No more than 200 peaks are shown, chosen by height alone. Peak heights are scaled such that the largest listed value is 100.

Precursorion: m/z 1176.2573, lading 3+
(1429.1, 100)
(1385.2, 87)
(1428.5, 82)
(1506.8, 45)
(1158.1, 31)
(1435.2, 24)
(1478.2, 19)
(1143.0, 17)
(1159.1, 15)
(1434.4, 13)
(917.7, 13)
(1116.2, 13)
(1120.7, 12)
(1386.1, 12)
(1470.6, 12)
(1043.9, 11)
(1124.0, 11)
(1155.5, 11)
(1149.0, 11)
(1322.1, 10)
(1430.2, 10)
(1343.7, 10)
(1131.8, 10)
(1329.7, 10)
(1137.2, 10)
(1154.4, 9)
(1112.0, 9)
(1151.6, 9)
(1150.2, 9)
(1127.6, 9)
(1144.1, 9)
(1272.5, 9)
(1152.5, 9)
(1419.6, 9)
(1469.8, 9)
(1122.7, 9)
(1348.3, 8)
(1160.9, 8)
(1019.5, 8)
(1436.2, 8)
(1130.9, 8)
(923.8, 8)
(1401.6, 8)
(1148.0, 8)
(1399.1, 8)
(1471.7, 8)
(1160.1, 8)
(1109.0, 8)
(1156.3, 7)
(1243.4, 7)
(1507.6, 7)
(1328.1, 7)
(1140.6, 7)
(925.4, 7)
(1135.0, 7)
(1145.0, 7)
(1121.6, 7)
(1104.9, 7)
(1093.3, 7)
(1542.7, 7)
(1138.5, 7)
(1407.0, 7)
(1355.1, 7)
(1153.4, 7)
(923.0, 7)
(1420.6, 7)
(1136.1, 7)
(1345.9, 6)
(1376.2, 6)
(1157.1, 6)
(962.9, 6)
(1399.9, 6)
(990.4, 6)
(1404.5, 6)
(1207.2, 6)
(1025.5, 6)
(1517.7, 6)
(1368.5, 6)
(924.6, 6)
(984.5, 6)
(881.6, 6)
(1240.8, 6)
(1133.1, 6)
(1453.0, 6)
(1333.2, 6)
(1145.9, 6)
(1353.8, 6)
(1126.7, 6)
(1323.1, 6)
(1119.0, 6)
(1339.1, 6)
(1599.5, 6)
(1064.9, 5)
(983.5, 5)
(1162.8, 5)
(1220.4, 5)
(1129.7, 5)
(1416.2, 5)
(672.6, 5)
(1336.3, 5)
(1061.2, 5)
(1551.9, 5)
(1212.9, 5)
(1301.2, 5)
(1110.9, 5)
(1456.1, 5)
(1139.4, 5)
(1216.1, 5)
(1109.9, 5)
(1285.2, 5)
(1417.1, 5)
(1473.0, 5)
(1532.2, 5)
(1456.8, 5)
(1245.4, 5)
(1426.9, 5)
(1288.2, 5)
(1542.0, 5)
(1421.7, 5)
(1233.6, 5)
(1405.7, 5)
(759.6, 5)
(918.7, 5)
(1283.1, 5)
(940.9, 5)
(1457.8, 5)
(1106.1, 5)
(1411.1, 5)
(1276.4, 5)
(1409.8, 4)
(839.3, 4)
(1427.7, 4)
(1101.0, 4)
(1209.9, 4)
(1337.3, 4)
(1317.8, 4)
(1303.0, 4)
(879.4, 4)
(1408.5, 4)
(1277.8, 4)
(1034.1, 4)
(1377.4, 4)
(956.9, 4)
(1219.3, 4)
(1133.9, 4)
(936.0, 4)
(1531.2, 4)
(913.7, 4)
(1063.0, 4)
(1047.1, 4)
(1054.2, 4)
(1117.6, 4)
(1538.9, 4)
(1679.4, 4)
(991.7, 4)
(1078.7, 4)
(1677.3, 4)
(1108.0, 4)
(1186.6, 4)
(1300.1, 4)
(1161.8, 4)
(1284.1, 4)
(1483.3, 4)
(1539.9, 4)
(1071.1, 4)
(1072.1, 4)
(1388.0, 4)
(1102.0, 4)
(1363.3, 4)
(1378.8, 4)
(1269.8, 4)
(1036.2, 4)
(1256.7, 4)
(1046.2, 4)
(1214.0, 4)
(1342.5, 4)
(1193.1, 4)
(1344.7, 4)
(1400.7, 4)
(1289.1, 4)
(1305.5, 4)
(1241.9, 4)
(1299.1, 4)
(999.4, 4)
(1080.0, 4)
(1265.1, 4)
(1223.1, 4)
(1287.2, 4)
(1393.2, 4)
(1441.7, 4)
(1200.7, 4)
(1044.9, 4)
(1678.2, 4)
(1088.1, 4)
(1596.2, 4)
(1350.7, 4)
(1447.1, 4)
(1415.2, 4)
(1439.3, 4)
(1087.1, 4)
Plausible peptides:
1) SLEDAGVSPEEVNYINAHATSTVVGDLAEINAIK	90%
Elemental formula: C152H244N40O56; Monoisotopic mass: 3525.7475 Da; Explained intensity: 17%; Bond coverage: 9 of 33; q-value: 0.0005; Measured neutral mass: 3525.750 Da
Ion assignments: 1043.9 y10, 1143.0 y11, 1531.2 y15, 1019.5 y20^2, 1158.1 y22^2, 923.8 y26^3, 1428.5 y27^2, 1478.2 y28^2, 1506.8 y29^2, 672.6 b7, 759.6 b8, 1149.0 y22-H2O^2, 1419.6 y27-H2O^2, 1044.9 y10 M+1, 1532.2 y15 M+1

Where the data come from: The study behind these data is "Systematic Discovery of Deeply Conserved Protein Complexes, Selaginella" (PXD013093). The biological material was derived from Selaginella moellendorffii. Protease for the digest: trypsin. Acquisition was done on Orbitrap Fusion Lumos. Expect fragment mass errors of up to 0.5 m/z.